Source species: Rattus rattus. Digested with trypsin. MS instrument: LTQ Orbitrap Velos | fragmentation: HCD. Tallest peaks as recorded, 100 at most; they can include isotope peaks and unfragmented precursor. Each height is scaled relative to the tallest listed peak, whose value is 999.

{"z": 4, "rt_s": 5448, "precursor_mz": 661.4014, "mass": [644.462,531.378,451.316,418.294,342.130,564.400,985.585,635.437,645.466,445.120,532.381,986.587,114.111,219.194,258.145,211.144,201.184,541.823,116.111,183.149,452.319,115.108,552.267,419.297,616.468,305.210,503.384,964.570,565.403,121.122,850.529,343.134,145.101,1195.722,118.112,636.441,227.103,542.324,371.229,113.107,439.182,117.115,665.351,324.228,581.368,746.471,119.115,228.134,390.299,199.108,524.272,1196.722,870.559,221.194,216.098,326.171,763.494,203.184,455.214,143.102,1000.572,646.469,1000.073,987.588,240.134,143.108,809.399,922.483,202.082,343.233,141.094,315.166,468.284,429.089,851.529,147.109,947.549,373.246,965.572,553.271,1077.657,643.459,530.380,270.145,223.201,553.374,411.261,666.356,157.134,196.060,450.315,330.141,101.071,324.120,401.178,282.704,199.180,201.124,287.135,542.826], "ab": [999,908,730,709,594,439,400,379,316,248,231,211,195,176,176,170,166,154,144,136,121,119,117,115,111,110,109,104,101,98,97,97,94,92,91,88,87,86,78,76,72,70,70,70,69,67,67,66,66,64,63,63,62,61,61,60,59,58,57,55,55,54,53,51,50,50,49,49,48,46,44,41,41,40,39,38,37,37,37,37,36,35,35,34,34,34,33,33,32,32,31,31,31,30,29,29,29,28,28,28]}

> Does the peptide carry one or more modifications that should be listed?
Yes, specifically an iTRAQ 8-plex tag on the N-terminus and an iTRAQ 8-plex tag on K19.

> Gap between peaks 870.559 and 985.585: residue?
The match is aspartate (D): gap 115.026, residue mass 115.027.

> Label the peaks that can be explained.
644.462	b3
531.378	b2
451.316	y1
418.294	b1
342.130	internal PED
564.400	y2
985.585	b6
635.437	y3
645.466	b3 M+1
532.381	b2 M+1
986.587	b6 M+1
114.111	reporter
258.145	internal ISG
211.144	internal LP
116.111	reporter
183.149	internal LP-CO
452.319	y1 M+1
115.108	reporter
552.267	internal PEDPL
419.297	b1 M+1
616.468	a3
305.210	tag ion
503.384	a2
964.570	y6
565.403	y2 M+1
121.122	reporter
850.529	y5
343.134	internal PED M+1
1195.722	b8
118.112	reporter
636.441	y3 M+1
227.103	internal PE
371.229	internal LISG
113.107	reporter
439.182	internal PEDP
117.115	reporter
665.351	internal PEDPLI
324.228	internal LLP
581.368	internal PLISGL
746.471	y4-NH3
119.115	reporter
228.134	internal LN
390.299	a1
199.108	internal PE-CO
1196.722	b8 M+1
870.559	b5
216.098	internal SQ
326.171	internal DPL
763.494	y4
455.214	internal LPED
1000.572	y16^2+ M+1
646.469	b3 M+2
1000.073	y16^2+
987.588	b6 M+2
240.134	internal ISG-H2O
202.082	internal NS
315.166	internal LNS
468.284	internal PLISG
851.529	y5 M+1
947.549	y6-NH3
965.572	y6 M+1
553.271	internal PEDPL M+1
1077.657	y7
411.261	internal PLIS
666.356	internal PEDPLI M+1
330.141	internal NSQ
101.071	imm(Q)
324.120	internal PED-H2O
401.178	internal NSQA
282.704	y2^2+
201.124	internal IS
287.135	internal SQA

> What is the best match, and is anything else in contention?
(itraq8)-LLLPEDPLISGLLNSQALK(itraq8) (confidence 0.99)

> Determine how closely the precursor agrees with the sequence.
The expected m/z is 661.4043, making the error -4.3 ppm.

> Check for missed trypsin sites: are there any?
No.

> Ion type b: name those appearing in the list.
b1, b2, b3, b5, b6 and b8.

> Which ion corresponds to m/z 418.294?
The ion observed at m/z 418.294 is b1. It represents the first residue (L), charge 1+.